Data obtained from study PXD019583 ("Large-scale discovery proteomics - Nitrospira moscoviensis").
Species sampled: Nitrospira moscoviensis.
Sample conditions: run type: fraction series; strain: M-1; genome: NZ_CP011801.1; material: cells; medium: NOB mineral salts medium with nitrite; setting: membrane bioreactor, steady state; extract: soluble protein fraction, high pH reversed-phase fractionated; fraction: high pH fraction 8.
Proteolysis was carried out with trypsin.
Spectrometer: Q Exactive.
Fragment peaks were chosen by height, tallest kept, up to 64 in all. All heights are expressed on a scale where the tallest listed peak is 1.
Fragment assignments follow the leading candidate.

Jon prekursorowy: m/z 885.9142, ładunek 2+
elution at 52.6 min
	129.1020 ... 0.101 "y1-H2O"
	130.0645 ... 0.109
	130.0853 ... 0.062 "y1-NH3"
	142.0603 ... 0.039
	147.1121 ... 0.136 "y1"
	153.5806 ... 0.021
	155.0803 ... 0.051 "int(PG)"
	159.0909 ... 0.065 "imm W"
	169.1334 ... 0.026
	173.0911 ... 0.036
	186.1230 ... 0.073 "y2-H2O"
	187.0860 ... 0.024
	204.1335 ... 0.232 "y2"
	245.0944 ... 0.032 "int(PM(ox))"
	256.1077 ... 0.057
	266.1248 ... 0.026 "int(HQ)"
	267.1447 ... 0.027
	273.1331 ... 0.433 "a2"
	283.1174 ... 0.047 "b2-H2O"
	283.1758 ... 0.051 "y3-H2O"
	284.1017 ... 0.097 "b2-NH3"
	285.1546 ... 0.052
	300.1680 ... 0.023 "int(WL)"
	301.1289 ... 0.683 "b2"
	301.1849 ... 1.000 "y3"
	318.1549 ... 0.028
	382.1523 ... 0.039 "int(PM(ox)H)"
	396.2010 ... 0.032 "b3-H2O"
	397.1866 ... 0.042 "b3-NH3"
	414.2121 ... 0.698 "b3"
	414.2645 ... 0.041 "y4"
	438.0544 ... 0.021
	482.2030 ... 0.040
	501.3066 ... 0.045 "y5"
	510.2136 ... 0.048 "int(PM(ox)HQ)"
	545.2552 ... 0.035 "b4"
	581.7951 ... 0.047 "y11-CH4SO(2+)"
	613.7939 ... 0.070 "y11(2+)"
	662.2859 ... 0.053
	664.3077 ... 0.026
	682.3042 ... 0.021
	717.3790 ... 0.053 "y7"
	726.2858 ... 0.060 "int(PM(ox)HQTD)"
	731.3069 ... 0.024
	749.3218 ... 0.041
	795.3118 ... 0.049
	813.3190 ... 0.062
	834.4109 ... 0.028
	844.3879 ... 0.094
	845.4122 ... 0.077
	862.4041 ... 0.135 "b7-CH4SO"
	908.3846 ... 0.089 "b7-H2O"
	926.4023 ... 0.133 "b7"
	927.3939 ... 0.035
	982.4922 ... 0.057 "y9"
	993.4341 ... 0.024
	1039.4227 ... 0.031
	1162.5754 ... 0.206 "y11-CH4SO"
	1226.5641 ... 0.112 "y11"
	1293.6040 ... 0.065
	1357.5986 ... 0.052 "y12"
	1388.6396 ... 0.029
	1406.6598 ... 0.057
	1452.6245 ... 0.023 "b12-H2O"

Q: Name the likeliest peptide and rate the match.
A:
* NWLMPM(ox)HQTDSLPGK: 0.99

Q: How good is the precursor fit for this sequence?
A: Against the calculated m/z of 885.9187, the error is -5.1 ppm.